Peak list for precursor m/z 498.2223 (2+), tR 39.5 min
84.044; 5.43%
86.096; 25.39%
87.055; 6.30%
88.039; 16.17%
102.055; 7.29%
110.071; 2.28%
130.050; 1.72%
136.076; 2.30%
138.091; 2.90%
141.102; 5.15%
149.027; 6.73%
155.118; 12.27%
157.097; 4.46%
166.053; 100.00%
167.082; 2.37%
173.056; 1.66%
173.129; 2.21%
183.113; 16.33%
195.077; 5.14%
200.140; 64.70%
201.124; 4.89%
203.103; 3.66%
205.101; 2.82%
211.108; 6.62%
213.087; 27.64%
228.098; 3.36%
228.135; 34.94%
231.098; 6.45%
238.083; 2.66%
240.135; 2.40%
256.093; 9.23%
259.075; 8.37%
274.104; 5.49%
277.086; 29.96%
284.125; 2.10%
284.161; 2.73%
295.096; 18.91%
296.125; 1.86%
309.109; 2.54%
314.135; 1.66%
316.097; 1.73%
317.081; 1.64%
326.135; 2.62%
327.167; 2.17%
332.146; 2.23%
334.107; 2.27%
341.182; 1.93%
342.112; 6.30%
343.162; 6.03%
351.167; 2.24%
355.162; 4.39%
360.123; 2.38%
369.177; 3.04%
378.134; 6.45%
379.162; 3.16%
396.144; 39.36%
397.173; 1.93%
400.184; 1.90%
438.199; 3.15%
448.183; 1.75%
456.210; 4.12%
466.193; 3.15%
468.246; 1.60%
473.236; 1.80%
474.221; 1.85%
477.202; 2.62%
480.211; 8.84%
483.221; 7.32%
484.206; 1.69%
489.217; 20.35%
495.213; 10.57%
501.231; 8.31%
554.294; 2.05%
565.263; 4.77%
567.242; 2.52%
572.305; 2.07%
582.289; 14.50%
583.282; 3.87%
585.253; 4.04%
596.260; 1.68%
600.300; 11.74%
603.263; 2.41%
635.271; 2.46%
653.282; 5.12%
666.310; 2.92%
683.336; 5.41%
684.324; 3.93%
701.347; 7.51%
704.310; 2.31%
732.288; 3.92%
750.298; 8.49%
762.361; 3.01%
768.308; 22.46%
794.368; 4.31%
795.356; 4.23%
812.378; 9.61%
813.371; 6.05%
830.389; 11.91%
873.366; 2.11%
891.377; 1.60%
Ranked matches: {"NLDGTVTEM[+15.9949]": "firm, 99%"}
Calculated monoisotopic mass: 994.4277 Da; Cleavages seen: 7 of 8; Source protein: E3 ubiquitin-protein ligase RNF213 (RNF213, Q63HN8); Position in protein: 4438-4446; Order not shown by the fragments: N1-L2
Assigned peaks: 166.053 y(1) | 295.096 y(2) | 396.144 y(3) | 495.213 y(4) | 596.260 y(5) | 653.282 y(6) | 768.308 y(7) | 228.135 b(2) | 343.162 b(3) | 400.184 b(4) | 501.231 b(5) | 600.300 b(6) | 701.347 b(7) | 830.389 b(8) | 231.098 y(2)-CH4SO | 277.086 y(2)-H2O | 332.146 y(3)-CH4SO | 378.134 y(3)-H2O | 477.202 y(4)-H2O | 635.271 y(6)-H2O | 704.310 y(7)-CH4SO | 750.298 y(7)-H2O | 211.108 b(2)-NH3 | 326.135 b(3)-NH3 | 483.221 b(5)-H2O | 484.206 b(5)-NH3 | 582.289 b(6)-H2O | 683.336 b(7)-H2O | 684.324 b(7)-NH3 | 812.378 b(8)-H2O | 813.371 b(8)-NH3 | 87.055 a(1) | 200.140 a(2) | 473.236 a(5) | 572.305 a(6) | 489.217 p-H2O++ | 173.056 int DG | 173.129 int TV-CO | 183.113 int TV-H2O | 201.124 int TV | 256.093 int DGT-H2O | 274.104 int DGT | 84.044 immonium E-H2O | 86.096 immonium L/I | 88.039 immonium D | 102.055 immonium E

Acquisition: Biological source: Homo sapiens. Recorded for this sample: run type: fraction series; strain: SK-N-MC expressing HLA-A*02:01; material: cells; health: Ewing sarcoma; treatment: interferon gamma; dose: 100 IU/mL; time: 24 h; extract: HLA class I peptides (bb7.2 immunoprecipitation); fraction: 5. No protease step here; the peptides were measured undigested. Fragmentation was carried out by HCD, with Orbitrap Fusion as the instrument.